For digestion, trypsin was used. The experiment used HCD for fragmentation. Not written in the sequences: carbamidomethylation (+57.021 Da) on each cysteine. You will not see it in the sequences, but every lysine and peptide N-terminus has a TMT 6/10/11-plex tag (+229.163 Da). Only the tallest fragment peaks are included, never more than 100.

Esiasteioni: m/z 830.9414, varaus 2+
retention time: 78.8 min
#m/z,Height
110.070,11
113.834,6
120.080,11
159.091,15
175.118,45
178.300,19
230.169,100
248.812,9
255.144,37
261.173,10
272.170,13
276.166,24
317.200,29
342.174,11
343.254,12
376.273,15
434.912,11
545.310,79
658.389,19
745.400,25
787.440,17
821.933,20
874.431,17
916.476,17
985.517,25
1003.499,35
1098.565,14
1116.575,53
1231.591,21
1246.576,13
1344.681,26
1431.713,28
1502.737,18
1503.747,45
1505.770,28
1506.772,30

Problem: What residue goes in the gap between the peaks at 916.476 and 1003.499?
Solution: Here the gap is 87.023, a match for serine (S) with its residue mass of 87.032.

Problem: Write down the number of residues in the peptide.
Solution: A total of 12 residues.

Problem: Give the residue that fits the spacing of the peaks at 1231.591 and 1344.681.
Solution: The distance between the peaks is 113.090, which fits the residue mass of leucine or isoleucine (L/I), 113.084.

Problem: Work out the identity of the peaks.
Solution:
159.091  imm(W)
175.118  y1
230.169  tag ion
255.144  y2-NH3
272.170  y2
317.200  b1
342.174  y3-NH3
545.310  b3
658.389  b4
745.400  y6
787.440  b5
821.933  prec-H2O++
874.431  y7
916.476  b6
985.517  b7-H2O
1003.499  b7
1098.565  y9-H2O
1116.575  y9
1231.591  y10
1344.681  y11

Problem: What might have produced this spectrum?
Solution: SLDIEESIWSPR - very high

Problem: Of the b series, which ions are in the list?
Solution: b1, b3, b4, b5, b6 and b7.